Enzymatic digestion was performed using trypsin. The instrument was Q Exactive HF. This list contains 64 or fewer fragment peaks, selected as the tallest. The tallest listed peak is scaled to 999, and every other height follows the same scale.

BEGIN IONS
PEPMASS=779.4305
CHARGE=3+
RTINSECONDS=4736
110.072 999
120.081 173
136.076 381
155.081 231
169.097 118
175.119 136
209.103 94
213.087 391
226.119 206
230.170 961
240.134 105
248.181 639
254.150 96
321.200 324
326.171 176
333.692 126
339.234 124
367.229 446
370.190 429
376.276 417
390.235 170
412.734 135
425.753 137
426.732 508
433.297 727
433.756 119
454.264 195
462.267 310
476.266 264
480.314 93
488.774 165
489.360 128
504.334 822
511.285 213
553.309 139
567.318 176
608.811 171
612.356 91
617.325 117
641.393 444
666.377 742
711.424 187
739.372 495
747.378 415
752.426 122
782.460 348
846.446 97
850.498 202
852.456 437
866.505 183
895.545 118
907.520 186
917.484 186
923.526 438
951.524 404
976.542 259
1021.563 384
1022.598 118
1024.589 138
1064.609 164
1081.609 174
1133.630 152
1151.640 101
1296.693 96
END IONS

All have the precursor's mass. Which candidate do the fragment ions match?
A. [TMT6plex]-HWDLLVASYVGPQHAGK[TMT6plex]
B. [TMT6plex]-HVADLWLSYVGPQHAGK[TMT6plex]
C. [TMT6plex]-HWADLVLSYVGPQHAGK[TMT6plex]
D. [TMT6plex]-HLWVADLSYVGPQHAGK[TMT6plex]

C fits best. Counting the matched b and y ions gives 14 for A, 15 for B, 20 for C and 18 for D.

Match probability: 99%
Assignments:
H immonium: 110.072
Y immonium: 136.076
internal-GP: 155.081
internal-HA: 209.103
internal-PQ: 226.119
tag ion: 230.170
internal-VGP: 254.150
y4++: 321.200
a1+: 339.234
b1+: 367.229
b4++: 370.190
y1+: 376.276
b5++: 426.732
y2+: 433.297
y6++: 433.756
y7++: 462.267
b6++: 476.266
y3+: 504.334
b2+: 553.309
b8-H2O++: 567.318
y4+: 641.393
b4+: 739.372
y5-NH3+: 752.426
b5+: 852.456
y6+: 866.505
y7+: 923.526
b6+: 951.524
y16-H2O++: 976.542
y8+: 1022.598
b7+: 1064.609
b8-H2O+: 1133.630
b8+: 1151.640
b9-H2O+: 1296.693